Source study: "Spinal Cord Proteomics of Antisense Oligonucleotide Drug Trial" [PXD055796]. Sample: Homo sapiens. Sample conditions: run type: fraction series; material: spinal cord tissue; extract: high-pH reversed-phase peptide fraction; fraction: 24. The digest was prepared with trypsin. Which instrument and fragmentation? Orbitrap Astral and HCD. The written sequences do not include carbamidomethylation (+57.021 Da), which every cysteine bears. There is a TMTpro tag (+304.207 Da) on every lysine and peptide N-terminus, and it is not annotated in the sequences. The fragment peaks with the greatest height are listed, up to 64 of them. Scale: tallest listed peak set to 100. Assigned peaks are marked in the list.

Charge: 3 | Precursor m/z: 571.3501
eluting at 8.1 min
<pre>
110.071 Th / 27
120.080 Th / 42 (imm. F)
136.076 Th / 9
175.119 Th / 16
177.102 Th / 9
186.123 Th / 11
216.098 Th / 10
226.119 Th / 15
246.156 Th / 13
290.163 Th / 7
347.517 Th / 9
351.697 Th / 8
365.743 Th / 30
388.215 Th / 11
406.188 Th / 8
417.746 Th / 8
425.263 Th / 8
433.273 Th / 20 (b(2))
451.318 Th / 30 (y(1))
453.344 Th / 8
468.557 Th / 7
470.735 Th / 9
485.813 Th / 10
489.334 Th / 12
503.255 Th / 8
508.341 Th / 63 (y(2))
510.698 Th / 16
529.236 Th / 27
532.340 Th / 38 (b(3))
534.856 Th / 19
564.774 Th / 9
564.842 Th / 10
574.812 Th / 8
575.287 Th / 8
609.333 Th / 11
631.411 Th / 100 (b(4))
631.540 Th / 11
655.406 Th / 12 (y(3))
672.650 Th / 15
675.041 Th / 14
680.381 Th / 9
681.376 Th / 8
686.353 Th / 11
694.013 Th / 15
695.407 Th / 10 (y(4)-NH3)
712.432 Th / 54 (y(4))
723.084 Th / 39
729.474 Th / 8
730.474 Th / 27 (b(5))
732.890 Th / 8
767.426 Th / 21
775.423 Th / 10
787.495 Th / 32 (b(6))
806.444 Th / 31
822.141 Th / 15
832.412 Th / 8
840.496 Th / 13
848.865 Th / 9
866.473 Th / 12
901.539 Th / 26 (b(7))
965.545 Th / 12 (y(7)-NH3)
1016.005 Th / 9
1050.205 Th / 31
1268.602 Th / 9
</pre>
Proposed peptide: GAVVVGNVGFGK
Match confidence: confident, 99%
Calculated monoisotopic mass: 1711.0278 Da; Explained intensity: 41%; Bonds covered: 10 of 11; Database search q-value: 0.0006; Observed mass: 1711.028 Da